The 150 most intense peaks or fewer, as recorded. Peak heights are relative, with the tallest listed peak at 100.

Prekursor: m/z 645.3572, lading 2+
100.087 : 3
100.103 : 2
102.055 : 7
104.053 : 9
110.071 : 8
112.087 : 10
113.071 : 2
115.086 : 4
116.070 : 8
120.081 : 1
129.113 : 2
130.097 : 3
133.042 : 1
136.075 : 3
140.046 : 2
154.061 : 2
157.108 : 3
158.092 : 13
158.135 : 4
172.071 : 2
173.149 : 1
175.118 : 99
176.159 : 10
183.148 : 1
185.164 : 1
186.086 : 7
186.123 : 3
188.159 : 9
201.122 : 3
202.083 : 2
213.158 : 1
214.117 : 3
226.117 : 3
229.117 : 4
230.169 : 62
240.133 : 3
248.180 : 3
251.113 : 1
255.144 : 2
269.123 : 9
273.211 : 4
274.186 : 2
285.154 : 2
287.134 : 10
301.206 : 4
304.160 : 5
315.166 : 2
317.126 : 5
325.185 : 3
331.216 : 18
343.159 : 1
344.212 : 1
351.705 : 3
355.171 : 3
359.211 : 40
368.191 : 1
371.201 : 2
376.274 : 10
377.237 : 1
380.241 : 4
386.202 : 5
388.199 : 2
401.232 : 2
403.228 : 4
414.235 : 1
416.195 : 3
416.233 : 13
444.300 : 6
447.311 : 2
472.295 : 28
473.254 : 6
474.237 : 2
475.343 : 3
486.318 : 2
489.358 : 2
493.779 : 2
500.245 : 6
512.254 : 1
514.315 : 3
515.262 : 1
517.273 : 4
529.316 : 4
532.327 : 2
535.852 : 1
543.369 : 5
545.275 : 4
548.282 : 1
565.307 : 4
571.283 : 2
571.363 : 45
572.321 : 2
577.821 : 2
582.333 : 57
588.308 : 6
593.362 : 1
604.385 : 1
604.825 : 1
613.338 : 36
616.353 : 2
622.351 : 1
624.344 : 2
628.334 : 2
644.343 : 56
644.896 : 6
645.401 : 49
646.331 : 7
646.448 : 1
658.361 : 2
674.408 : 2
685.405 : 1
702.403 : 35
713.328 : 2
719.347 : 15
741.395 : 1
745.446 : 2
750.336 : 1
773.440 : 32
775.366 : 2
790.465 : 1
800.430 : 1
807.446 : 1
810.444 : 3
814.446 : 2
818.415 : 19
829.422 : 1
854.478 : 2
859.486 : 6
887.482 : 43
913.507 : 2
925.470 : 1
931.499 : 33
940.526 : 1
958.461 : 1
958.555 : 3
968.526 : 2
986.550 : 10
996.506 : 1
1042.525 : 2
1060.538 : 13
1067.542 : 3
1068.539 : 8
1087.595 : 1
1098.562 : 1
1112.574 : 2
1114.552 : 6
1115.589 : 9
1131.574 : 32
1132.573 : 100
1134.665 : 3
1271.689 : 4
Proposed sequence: (+229.16)-ELVMANVER [0.99]
Modifications: a TMT 6/10/11-plex tag on the N-terminus
Molecular formula: C52[13C]4H97N14[15N]O17S
Calculated monoisotopic mass: 1288.7012 Da
Explained intensity: 50%
Bonds covered: 8 of 8
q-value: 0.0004
Precursor neutral mass: 1288.700 Da
Order taken from the database: none
Assignments: [(175.118, "y1"), (304.160, "y2"), (403.228, "y3"), (517.273, "y4"), (588.308, "y5"), (719.347, "y6"), (818.415, "y7"), (931.499, "y8"), (359.211, "b1"), (472.295, "b2"), (571.363, "b3"), (702.403, "b4"), (773.440, "b5"), (887.482, "b6"), (986.550, "b7"), (1115.589, "b8"), (157.108, "y1-H2O"), (158.092, "y1-NH3"), (287.134, "y2-NH3"), (386.202, "y3-NH3"), (500.245, "y4-NH3"), (571.283, "y5-NH3"), (1098.562, "b8-NH3"), (331.216, "a1"), (444.300, "a2"), (543.369, "a3"), (674.408, "a4"), (745.446, "a5"), (859.486, "a6"), (958.555, "a7"), (1087.595, "a8"), (185.164, "LV-CO internal"), (186.086, "AN internal"), (186.123, "NV-CO internal"), (201.122, "VE-CO internal"), (213.158, "LV internal"), (214.117, "NV internal"), (229.117, "VE internal"), (285.154, "ANV internal"), (317.126, "MAN internal"), (343.159, "NVE internal"), (416.195, "VMAN internal"), (102.055, "imm(E)"), (104.053, "imm(M)"), (112.087, "imm(R-NH3)"), (129.113, "imm(R)"), (230.169, "tag ion")]

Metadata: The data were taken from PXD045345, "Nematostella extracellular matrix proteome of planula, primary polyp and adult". Sample: Nematostella vectensis. Sample conditions: material: decellularized mesoglea (extracellular matrix). The sample was digested using trypsin. Instrument | Q Exactive.